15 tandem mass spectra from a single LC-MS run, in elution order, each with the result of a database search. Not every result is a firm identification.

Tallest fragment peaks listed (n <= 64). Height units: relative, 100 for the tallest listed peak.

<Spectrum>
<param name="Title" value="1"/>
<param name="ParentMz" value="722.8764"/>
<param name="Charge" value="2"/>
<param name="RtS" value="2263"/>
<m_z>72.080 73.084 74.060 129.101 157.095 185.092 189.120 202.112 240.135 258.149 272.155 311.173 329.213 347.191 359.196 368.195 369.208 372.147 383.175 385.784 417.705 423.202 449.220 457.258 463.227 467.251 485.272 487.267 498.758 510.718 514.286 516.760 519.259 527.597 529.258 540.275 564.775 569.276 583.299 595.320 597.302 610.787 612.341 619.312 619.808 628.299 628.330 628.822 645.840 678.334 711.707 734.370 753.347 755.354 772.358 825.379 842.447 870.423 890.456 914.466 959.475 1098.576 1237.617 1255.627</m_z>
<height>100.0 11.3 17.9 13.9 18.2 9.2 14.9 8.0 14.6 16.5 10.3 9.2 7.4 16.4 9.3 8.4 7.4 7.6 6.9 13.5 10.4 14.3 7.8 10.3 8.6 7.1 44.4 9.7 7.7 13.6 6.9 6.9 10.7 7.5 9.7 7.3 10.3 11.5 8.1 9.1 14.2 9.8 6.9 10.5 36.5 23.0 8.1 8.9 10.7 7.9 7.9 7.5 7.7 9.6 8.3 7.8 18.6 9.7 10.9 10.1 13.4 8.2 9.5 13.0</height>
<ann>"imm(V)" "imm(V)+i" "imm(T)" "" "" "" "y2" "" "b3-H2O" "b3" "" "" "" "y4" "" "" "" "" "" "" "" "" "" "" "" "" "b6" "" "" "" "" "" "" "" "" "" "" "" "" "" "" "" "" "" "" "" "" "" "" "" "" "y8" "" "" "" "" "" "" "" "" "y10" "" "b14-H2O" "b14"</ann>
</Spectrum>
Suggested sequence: VTGVGAPQQSATTGVA picked at isotope +1
Assignment confidence: moderate

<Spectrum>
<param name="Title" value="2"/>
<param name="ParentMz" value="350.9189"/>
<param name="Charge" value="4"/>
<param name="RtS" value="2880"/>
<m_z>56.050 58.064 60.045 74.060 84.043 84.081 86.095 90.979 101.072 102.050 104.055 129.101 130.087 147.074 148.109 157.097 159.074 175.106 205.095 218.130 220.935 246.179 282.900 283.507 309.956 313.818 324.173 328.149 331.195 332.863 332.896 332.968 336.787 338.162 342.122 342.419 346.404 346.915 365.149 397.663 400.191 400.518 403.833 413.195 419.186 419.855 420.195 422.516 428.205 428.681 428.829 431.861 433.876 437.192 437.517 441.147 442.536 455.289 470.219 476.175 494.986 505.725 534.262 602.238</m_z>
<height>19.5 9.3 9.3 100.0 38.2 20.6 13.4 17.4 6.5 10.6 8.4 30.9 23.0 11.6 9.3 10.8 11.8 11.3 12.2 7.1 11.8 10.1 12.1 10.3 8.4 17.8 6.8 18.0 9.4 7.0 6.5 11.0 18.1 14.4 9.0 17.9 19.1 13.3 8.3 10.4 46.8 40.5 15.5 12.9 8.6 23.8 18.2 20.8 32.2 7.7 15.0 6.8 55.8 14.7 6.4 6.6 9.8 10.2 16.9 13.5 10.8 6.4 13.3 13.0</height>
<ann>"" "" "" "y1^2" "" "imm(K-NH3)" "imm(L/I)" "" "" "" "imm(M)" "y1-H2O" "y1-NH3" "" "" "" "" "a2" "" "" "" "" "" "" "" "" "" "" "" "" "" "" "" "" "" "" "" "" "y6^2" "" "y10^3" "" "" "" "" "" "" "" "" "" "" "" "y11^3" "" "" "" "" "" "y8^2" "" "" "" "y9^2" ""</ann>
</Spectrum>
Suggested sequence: TTMKPLMDNIAK with a calcium ion in place of two protons (+37.947 Da); the site is not settled
Assignment confidence: high

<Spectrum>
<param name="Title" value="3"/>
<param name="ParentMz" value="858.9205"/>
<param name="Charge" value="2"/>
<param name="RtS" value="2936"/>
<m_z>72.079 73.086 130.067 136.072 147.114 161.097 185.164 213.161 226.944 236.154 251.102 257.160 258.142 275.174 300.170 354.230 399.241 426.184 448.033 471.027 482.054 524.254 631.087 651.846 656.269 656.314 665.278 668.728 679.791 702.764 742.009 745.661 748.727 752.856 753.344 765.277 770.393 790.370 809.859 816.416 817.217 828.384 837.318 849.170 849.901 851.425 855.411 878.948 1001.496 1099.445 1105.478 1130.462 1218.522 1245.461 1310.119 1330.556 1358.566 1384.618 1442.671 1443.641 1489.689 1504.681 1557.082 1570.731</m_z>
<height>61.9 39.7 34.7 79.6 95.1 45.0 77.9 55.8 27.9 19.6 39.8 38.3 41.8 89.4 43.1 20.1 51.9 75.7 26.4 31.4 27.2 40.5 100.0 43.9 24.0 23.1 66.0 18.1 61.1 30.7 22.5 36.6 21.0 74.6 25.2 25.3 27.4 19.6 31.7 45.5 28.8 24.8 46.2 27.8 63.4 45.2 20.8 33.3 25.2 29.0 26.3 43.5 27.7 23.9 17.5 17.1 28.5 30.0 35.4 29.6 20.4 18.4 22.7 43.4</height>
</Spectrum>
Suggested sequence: no confident match

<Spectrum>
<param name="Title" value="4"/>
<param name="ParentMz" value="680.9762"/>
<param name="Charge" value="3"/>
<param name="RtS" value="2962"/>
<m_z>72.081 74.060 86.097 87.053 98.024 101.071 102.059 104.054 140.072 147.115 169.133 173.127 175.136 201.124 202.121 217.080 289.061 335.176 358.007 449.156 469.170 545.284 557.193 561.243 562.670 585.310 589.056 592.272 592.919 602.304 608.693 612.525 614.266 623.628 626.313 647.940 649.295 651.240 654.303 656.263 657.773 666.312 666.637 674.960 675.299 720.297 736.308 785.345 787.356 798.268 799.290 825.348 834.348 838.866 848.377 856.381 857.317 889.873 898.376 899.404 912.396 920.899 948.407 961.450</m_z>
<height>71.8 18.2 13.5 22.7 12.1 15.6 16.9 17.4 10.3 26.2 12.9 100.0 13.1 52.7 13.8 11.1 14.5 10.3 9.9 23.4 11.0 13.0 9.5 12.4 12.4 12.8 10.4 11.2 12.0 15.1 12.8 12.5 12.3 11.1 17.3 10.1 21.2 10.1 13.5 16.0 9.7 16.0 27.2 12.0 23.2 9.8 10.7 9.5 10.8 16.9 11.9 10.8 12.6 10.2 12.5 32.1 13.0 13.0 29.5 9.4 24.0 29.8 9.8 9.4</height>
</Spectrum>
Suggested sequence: none found

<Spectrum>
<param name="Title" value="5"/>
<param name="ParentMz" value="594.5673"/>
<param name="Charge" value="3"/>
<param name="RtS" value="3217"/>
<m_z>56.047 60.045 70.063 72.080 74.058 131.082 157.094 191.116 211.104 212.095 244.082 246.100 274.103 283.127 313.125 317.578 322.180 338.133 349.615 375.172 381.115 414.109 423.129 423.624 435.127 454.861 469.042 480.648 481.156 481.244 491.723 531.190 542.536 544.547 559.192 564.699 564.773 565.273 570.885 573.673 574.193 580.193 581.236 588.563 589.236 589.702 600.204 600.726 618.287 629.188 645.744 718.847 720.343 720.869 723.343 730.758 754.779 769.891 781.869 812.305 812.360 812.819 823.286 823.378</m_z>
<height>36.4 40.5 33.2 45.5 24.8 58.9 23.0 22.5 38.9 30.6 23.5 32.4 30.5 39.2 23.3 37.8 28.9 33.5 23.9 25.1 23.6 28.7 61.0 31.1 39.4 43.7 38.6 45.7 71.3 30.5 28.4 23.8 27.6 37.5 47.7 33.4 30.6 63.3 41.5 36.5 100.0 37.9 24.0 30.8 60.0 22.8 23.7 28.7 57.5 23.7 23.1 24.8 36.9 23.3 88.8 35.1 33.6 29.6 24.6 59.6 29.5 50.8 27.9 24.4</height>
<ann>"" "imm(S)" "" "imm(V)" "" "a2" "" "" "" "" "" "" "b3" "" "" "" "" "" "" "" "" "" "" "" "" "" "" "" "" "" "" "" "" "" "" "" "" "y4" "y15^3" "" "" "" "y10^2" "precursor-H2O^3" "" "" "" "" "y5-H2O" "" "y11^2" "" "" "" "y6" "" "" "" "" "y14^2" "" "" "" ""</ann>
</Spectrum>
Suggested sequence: ASDAFEGEDVSANEFR + a calcium ion in place of two protons (+37.947 Da) (site open)
Assignment confidence: low

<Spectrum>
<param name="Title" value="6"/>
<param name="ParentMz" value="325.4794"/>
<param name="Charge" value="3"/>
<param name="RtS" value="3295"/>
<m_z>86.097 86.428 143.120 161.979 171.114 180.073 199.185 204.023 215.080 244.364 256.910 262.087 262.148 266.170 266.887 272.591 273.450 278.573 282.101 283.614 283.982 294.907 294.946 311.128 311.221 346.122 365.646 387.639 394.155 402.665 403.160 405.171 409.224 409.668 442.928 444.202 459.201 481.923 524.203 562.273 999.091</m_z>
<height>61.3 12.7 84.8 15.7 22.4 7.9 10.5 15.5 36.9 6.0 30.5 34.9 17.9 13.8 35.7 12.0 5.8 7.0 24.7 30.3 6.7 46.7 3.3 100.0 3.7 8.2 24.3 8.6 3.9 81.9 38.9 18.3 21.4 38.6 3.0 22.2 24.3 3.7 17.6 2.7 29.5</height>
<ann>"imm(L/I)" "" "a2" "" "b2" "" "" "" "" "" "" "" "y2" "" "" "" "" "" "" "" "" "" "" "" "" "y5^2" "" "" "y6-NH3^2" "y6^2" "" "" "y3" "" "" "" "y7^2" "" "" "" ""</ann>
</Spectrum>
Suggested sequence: GLIEDFSR plus a calcium ion in place of two protons (+37.947 Da), site not determined
Assignment confidence: high

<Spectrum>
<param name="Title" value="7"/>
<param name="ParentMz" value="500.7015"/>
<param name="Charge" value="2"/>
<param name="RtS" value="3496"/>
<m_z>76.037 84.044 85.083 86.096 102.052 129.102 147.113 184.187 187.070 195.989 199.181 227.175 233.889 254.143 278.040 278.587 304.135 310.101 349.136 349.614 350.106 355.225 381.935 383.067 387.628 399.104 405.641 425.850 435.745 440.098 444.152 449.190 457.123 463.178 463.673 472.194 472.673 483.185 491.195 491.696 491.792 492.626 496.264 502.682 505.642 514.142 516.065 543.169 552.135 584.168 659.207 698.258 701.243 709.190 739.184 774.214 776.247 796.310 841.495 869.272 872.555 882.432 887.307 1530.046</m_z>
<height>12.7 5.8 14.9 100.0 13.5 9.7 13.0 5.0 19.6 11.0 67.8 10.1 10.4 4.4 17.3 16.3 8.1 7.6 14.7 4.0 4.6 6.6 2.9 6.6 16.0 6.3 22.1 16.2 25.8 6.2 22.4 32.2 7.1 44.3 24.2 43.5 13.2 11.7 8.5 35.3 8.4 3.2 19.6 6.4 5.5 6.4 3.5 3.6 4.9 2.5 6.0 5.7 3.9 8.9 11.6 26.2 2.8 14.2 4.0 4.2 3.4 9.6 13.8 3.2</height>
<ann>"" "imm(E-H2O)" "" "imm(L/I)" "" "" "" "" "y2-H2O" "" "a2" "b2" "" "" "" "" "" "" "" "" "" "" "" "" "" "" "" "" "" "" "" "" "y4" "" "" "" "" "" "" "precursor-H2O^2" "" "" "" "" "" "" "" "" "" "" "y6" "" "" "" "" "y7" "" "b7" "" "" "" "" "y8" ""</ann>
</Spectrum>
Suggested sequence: LLDAMDVEG with a calcium ion in place of two protons (+37.947 Da) (unlocalised)
Assignment confidence: moderate

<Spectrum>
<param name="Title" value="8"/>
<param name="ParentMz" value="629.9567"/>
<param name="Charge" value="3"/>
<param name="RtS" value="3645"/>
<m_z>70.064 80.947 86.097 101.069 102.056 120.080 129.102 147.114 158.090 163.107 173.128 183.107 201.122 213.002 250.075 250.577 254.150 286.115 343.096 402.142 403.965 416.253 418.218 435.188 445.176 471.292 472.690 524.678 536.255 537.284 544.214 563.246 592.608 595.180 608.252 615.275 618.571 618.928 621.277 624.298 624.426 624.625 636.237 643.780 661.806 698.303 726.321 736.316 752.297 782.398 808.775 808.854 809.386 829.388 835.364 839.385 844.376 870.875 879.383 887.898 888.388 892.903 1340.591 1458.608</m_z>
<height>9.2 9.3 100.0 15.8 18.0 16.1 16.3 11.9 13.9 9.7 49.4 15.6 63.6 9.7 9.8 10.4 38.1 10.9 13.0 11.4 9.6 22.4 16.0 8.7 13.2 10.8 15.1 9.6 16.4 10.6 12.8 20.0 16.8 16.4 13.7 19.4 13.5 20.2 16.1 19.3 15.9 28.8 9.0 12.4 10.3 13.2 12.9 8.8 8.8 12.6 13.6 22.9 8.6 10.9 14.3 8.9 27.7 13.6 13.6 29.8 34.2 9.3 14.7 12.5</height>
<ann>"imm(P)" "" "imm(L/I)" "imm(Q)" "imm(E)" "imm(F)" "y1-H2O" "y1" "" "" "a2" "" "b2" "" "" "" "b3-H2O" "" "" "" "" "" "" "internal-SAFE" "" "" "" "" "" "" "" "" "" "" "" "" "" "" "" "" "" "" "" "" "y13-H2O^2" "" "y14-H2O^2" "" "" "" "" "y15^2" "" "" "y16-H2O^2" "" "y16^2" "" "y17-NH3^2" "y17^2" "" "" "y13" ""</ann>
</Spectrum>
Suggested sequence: LSAFETGEVDQVGVPSSK and a calcium ion in place of two protons (+37.947 Da), position not fixed by the fragments
Assignment confidence: very low

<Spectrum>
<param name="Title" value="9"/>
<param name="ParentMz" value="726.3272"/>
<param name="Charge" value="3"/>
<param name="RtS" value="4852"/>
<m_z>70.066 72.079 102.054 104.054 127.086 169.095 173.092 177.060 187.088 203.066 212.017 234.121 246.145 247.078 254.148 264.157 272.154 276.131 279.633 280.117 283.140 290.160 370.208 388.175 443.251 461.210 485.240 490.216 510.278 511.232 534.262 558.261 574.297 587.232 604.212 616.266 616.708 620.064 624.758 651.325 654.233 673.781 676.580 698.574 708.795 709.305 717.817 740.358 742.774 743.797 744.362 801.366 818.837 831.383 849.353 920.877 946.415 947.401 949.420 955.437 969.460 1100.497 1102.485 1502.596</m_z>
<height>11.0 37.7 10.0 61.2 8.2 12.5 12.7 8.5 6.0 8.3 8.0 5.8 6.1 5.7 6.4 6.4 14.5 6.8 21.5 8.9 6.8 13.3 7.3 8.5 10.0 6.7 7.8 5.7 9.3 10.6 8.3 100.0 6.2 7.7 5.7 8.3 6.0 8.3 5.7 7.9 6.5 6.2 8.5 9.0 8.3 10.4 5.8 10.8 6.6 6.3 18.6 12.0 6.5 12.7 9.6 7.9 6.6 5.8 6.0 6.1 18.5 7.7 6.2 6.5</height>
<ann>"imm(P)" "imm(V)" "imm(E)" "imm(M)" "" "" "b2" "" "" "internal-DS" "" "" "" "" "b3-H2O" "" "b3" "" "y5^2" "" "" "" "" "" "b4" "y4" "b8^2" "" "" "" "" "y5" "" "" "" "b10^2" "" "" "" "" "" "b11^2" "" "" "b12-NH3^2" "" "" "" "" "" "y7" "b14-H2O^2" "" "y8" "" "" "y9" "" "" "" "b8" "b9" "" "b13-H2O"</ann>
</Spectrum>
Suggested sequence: TAVK(+43.01)SYFEMMDSSVPGDNR
Assignment confidence: very low

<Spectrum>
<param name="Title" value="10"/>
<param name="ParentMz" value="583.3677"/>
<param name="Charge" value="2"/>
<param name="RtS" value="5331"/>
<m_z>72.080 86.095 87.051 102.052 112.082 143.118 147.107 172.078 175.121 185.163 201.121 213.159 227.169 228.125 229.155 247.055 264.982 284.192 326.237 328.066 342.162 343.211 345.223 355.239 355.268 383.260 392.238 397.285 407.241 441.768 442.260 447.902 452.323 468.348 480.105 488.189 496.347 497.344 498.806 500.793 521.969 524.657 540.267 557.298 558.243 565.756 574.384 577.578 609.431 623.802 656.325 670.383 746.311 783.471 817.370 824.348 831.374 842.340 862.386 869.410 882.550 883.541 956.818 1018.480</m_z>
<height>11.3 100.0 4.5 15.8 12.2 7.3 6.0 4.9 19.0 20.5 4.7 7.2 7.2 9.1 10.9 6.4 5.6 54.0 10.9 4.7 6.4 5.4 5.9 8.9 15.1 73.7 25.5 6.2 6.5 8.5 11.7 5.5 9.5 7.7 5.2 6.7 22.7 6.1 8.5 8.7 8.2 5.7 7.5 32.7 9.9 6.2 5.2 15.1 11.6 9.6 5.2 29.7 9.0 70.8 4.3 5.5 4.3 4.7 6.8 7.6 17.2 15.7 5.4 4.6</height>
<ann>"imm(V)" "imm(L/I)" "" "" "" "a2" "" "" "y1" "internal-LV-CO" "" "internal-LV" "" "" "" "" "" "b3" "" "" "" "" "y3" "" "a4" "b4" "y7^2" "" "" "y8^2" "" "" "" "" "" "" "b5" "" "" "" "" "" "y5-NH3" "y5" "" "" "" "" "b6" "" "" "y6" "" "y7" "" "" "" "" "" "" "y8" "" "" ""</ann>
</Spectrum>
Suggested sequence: GLLVIIPDAVR
Assignment confidence: very high

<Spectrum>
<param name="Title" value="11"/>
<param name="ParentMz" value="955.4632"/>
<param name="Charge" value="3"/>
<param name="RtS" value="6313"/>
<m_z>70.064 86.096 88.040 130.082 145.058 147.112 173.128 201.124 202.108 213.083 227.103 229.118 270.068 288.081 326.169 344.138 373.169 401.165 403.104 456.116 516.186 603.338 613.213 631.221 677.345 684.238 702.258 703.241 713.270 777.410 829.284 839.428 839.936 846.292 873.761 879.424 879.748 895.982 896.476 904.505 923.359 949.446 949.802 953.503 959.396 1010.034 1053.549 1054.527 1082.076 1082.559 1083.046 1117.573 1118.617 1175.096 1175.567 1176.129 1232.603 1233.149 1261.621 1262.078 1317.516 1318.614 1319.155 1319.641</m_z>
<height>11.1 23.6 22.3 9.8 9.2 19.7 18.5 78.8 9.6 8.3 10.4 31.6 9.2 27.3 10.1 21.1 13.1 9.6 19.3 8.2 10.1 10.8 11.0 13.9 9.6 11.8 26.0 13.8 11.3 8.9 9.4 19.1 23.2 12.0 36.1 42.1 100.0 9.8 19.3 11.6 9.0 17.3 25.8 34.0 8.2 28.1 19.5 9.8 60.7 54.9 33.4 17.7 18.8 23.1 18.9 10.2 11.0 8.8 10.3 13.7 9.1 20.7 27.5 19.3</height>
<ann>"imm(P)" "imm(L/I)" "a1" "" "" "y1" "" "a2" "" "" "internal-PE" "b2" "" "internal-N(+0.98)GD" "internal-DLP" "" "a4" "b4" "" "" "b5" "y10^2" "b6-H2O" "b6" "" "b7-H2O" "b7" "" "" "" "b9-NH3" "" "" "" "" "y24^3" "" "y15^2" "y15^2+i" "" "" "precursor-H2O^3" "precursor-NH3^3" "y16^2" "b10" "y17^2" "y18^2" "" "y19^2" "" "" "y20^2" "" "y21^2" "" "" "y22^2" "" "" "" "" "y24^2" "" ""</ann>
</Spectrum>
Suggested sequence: DLN(+0.98)GDDAGSIDLPEVFETAYRPDLIK
Assignment confidence: high

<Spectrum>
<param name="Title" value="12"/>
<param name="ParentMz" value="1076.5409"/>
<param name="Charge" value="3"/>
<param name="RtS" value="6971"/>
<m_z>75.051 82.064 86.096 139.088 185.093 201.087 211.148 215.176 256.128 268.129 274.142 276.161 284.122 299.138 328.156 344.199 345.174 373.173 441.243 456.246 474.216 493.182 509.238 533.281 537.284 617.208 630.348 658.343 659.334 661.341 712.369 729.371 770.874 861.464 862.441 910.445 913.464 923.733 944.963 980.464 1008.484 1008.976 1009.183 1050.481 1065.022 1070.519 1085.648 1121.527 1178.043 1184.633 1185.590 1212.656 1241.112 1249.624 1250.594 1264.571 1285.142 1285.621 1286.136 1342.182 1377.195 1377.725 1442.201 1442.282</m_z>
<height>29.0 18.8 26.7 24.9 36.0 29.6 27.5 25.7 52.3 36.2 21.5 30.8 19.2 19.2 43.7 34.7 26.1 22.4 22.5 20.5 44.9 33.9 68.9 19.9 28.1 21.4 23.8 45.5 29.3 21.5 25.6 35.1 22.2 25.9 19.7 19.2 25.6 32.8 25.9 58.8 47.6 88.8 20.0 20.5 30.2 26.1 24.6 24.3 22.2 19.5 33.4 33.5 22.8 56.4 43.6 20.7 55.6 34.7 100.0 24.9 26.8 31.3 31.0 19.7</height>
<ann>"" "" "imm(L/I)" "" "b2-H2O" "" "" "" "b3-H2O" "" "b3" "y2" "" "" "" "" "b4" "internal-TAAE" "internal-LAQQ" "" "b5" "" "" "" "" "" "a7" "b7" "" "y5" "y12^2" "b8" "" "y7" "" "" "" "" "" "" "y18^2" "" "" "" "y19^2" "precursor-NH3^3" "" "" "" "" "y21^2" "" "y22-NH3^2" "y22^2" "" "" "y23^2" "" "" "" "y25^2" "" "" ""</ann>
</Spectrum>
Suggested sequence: TTAAEALAQQLIGAADYDVQTYAISQKEEK picked at isotope +1
Assignment confidence: high

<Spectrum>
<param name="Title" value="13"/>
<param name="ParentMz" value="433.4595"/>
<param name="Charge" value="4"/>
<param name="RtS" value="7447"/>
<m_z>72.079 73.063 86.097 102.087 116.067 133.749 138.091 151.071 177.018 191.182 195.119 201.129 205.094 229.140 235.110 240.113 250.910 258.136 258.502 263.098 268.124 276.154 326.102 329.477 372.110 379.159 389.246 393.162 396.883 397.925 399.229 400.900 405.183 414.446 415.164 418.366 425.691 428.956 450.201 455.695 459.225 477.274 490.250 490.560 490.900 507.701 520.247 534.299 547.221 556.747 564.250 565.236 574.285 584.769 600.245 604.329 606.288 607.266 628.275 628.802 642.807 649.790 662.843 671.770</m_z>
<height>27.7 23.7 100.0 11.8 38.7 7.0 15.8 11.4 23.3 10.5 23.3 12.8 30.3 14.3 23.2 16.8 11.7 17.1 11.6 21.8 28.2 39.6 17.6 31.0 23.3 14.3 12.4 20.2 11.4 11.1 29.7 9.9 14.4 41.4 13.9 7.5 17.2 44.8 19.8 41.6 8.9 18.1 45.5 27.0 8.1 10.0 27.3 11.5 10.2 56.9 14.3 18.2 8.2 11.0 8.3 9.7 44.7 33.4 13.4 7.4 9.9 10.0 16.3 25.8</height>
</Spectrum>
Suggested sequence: no confident match

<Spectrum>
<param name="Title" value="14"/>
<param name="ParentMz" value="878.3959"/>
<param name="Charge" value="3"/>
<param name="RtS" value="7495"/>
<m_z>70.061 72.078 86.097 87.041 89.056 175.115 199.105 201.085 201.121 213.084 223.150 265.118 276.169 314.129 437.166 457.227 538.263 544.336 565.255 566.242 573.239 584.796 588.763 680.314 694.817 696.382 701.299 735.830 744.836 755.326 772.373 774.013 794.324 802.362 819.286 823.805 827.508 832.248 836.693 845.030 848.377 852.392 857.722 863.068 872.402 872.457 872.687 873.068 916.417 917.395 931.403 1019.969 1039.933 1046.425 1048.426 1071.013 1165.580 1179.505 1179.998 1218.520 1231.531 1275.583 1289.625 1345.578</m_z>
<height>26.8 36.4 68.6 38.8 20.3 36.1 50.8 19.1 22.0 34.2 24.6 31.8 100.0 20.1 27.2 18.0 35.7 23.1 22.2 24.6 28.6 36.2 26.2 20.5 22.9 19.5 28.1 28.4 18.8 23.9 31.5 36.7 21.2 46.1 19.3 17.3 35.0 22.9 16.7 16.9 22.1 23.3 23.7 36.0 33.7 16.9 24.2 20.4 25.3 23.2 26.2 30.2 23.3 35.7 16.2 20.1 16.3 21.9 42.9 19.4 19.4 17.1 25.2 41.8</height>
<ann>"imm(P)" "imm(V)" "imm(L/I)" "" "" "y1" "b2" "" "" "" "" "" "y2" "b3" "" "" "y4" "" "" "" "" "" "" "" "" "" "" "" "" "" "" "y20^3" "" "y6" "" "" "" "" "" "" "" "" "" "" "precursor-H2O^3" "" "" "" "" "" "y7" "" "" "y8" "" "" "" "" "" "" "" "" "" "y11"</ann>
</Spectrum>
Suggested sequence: TPDGPQTLEDVLAEVDETYFDTR with a sodium ion in place of a proton (+21.982 Da) (unlocalised)
Assignment confidence: low

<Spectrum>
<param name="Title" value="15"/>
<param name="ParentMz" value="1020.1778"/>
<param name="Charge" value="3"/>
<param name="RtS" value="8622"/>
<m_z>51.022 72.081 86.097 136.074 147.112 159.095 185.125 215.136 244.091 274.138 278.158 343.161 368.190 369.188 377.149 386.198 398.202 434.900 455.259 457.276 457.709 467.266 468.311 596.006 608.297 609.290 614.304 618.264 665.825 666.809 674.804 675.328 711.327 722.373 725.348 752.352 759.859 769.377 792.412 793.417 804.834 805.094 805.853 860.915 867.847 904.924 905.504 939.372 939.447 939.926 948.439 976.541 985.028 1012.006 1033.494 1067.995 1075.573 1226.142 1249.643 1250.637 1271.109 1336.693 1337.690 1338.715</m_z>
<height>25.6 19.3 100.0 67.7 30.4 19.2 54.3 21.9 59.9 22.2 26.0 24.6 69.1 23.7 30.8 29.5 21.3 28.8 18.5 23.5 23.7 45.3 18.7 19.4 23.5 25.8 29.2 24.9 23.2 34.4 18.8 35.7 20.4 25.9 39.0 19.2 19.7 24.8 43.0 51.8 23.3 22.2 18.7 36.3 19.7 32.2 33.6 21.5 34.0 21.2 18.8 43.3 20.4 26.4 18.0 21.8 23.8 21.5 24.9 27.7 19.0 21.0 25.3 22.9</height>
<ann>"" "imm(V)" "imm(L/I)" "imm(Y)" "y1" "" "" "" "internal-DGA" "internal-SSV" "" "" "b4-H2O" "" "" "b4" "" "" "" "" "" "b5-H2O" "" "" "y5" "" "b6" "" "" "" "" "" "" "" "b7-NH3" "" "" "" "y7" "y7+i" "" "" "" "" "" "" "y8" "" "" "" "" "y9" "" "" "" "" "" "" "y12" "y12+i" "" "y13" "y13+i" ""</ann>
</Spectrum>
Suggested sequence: AQSVVEQDGASYLMGAISSSVALALNEFAK picked at isotope +2
Assignment confidence: high

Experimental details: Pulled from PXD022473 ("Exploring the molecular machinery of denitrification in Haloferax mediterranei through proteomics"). Organism: Haloferax mediterranei ATCC 33500. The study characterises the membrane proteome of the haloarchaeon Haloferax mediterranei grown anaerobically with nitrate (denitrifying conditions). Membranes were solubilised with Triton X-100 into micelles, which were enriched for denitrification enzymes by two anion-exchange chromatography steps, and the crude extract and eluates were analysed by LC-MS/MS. Sample conditions: strain: R-4 (ATCC 33500); material: membrane fraction (detergent micelles); genotype: wild type; treatment: anaerobic with 50 mM nitrate (denitrifying); time: 6 days anaerobic incubation; medium: 20% salt water with 0.5% yeast extract; extract: Triton X-100 solubilised membrane proteins; method: reversed-phase peptide LC, positive ESI QTOF, Auto MS/MS. Proteolysis was carried out with trypsin. The technique used to fragment the peptides was CID.